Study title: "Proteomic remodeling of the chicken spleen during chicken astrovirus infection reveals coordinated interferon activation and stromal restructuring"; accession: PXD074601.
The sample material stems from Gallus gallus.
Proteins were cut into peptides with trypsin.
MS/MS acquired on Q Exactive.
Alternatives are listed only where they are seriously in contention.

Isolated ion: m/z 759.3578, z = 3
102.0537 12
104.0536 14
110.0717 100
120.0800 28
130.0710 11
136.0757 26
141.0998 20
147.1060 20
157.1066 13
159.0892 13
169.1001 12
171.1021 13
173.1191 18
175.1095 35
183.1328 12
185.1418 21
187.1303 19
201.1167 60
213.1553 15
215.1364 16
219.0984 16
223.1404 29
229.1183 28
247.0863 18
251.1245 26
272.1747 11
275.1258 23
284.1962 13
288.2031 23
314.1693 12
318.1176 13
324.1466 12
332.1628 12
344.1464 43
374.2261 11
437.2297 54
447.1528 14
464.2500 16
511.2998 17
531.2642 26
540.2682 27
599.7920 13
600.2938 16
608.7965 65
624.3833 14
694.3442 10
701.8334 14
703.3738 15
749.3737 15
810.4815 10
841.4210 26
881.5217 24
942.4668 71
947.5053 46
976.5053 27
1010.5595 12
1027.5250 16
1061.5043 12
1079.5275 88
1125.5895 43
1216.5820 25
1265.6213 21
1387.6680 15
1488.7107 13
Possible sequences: {"VEDMAELTC(+45.99)LN(+0.98)EASVLHNLK": "99%"}
Calculated monoisotopic mass: 2275.0534 Da | Precursor mass error: -0.8 ppm | Intensity explained: 25% | Bonds covered: 10 of 19 | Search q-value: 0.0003
Ions assigned:
110.07  immonium H
1125.59  y10
344.15  b3
229.12  b2
881.52  y8
511.30  y4
1387.67  y12
104.05  immonium M
447.15  internal EDMA
624.38  y5
1488.71  y13
102.05  immonium E
314.17  internal AEL
1010.56  y9
694.34  y12^2+
810.48  y7